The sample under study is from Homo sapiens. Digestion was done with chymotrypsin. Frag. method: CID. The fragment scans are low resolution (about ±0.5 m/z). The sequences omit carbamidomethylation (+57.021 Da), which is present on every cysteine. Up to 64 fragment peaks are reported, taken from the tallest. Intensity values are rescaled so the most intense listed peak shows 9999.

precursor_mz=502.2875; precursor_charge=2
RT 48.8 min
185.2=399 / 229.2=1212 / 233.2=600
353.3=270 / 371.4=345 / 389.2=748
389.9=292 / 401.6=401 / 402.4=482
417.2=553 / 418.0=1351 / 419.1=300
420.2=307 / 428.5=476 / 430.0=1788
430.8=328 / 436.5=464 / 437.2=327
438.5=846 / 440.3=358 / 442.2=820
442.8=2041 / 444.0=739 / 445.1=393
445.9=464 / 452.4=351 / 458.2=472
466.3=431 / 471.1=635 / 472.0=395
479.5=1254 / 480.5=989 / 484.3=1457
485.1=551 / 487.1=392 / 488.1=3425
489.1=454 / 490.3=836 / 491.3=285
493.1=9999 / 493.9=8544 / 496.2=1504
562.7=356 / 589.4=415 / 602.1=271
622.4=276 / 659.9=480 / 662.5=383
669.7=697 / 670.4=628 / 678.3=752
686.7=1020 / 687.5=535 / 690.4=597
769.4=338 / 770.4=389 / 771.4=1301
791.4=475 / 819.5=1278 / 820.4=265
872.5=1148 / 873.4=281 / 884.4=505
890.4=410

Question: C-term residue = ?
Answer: That is leucine or isoleucine (L/I).

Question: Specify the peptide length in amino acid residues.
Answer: 9 residues in total.

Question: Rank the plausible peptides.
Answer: LAETDKITL - 99%

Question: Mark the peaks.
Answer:
  233.2 y2 +TL
  589.4 y5 +DKI
  690.4 y6 +T
  819.5 y7 +E
  890.4 y8 +A
  185.2 b2 +LA
  771.4 b7
  872.5 b8 +T
  493.1 prec-H2O++
  820.4 y7 M+1

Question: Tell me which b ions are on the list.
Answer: b2, b7 and b8.